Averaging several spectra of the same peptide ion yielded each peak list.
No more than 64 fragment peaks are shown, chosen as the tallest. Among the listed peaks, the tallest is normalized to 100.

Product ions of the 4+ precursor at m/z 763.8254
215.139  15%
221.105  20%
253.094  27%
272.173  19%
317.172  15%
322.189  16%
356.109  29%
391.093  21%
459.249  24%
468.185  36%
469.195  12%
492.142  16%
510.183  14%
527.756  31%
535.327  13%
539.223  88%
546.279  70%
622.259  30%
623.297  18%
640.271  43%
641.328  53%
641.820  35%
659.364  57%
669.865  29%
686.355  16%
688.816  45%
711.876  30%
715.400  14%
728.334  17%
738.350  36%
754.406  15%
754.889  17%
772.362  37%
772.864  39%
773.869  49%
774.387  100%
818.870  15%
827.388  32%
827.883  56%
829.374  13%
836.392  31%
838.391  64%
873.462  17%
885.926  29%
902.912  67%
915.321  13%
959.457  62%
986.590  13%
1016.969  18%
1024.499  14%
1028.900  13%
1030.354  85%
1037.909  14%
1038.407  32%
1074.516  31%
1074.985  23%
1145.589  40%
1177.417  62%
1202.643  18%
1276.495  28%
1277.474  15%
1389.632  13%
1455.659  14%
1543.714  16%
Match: HDGSAATCD(cam)DFVQAM(cam)EDASNVDLSHFR - likely; or HDGSAATCDD(cam)FVQAM(cam)EDASNVDLSHFR - unlikely
Positional isomers that this scan does not fully resolve.
Species: Escherichia coli
Peak assignments (best match): y6 = 774.387; b6 = 539.223; b10 = 1030.354; y4 = 546.279; b11 = 1177.417; y5 = 659.364; b7 = 640.271; y10 = 1145.589; b5 = 468.185; b7-H2O = 622.259; b12 = 1276.495; b2 = 253.094; y3 = 459.249; int(CD(cam)D) = 391.093; y7 = 873.462; y2 = 322.189; int(TCD(cam)D) = 492.142; b9 = 915.321; y12 = 1389.632; b5 iso1 = 469.195

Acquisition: Sample source (organism): Escherichia coli. Note that fragmentation was by HCD.